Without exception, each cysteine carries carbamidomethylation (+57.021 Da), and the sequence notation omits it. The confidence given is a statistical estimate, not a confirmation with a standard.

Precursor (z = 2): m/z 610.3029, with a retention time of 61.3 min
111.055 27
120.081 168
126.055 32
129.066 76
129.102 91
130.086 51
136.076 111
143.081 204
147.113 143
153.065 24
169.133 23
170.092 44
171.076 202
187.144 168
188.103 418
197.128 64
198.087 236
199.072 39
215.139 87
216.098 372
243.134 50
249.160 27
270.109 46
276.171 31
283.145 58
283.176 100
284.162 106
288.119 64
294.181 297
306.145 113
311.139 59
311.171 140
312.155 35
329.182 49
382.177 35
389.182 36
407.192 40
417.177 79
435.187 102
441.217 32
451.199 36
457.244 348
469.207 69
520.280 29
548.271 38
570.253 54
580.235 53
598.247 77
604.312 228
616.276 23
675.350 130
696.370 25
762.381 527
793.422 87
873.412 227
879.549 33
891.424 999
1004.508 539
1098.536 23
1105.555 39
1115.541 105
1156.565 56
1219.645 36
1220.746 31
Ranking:
* NTIESAFYFK - 0.99
PTMs: none
Elemental formula: C58H82N12O17
Theoretical neutral mass: 1218.5921 Da
Precursor mass error: -0.7 ppm
Matched intensity: 78%
Bond coverage: 9 of 9
Order not shown by the fragments: none
Annotation:
mz,ion
147.113,y1
294.181,y2
457.244,y3
604.312,y4
675.350,y5
762.381,y6
891.424,y7
1004.508,y8
1105.555,y9
216.098,b2
329.182,b3
129.102,y1-H2O
130.086,y1-NH3
276.171,y2-H2O
873.412,y7-H2O
198.087,b2-H2O
199.072,b2-NH3
311.171,b3-H2O
312.155,b3-NH3
188.103,a2
187.144,TI-CO internal
197.128,TI-H2O internal
215.139,TI internal
243.134,IE internal
270.109,ESA-H2O internal
283.145,FY-CO internal
288.119,ESA internal
306.145,SAF internal
311.139,FY internal
382.177,AFY internal
435.187,ESAF internal
469.207,SAFY internal
120.081,imm. F
136.076,imm. Y

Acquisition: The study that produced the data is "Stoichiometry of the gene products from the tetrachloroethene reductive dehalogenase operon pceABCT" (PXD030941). Protein digestion was performed with trypsin. Data were collected on Orbitrap Exploris 480.